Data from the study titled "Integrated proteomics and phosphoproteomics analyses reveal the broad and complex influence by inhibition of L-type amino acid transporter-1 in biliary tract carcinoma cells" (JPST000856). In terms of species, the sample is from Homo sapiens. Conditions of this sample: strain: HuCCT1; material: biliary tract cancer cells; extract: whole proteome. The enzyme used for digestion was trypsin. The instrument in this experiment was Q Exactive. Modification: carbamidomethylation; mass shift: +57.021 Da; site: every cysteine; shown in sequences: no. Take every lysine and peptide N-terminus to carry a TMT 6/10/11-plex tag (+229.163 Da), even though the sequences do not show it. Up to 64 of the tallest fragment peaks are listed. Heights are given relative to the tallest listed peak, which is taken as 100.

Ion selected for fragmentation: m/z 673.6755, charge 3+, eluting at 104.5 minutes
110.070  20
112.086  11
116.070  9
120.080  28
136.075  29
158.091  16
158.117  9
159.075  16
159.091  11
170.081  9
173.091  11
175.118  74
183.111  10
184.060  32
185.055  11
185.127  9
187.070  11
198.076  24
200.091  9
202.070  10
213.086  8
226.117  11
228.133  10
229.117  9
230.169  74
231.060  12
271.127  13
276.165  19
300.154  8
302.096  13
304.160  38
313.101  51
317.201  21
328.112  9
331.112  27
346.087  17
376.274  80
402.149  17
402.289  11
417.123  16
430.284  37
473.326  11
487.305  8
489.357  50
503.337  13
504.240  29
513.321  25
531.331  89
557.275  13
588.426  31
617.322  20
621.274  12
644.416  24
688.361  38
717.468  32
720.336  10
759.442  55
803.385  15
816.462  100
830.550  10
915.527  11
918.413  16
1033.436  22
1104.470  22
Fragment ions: 175.118 = y(1) +R, 304.160 = y(2) +E, 504.240 = y(4) +AE, 617.322 = y(5) +L, 688.361 = y(6) +A, 803.385 = y(7) +D, 918.413 = y(8) +D, 1033.436 = y(9) +D, 1104.470 = y(10) +A, 317.201 = b(1) +S, 430.284 = b(2) +L, 531.331 = b(3) +T, 644.416 = b(4) +I, 759.442 = b(5) +N(+0.98), 816.462 = b(6) +G, 915.527 = b(7) +V, 158.091 = y(1)-17, 513.321 = b(3)-18, 402.289 = a(2), 503.337 = a(3), 159.075 = internal AD-28, 185.127 = internal AL, 187.070 = internal AD, 228.133 = internal GVA, 229.117 = internal IN(+0.98), 231.060 = internal DD, 300.154 = internal DAL, 302.096 = internal ADD, 346.087 = internal DDD, 417.123 = internal ADDD, 112.086 = imm. R-17, 230.169 = whole tag
Proposed peptides:
* SLTIN(+0.98)GVADDDALAEER, almost certain
Backbone bonds with an ion: 15 of 16
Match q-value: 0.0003
Source protein: DnaJ homolog subfamily B member 6 (DNAJB6, O75190)
Residues: 226-242
Species: Homo sapiens